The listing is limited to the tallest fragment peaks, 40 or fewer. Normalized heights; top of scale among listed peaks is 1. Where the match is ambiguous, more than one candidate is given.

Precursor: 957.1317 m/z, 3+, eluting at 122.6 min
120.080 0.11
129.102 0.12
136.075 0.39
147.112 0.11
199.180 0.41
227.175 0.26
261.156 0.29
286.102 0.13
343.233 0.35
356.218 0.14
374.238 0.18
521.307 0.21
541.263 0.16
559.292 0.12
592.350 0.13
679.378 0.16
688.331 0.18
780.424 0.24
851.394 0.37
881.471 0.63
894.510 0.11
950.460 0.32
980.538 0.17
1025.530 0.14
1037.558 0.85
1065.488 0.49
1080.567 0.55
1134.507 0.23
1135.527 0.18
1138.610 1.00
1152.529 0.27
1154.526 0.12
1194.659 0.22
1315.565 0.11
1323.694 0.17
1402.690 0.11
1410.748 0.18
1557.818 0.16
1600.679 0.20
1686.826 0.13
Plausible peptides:
- FPSNLEYVDSYTDSLTGVTTSAFLNK (0.95)
Elemental formula: C129H193N29O45
Precursor error: +1.0 ppm
Share of listed intensity explained: 67%
Bond coverage: 17 of 25
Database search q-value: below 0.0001
Observed mass: 2868.373 Da
Order not fixed by the main ion series: F1-L5, Y11-L15
Fragment annotation:
- Imm-F, 120.080
- y1-18, 129.102
- Imm-Y, 136.075
- y1, 147.112
- y2, 261.156
- y3, 374.238
- y4, 521.307
- PSNLE internal, 541.263
- b5, 559.292
- y5, 592.350
- y6, 679.378
- b6, 688.331
- y7, 780.424
- b7, 851.394
- y8, 881.471
- b8, 950.460
- y9, 980.538
- y10, 1037.558
- b9, 1065.488
- b10-18, 1134.507
- y11, 1138.610
- b10, 1152.529
- b14-18, 1600.679

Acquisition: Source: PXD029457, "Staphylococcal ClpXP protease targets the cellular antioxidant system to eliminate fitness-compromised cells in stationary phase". The sample originates from Staphylococcus aureus. 100 µg protein reduced (DTT), alkylated (iodoacetamide), trypsin digested, C18 cleaned; 500 ng on 50 cm PepMap C18 nanoLC, 155 min gradient; Orbitrap Fusion Lumos DDA, HCD, MS1 120k, MS2 30k. The proteins were cleaved with trypsin. Mass spectrometer: Orbitrap Fusion Lumos.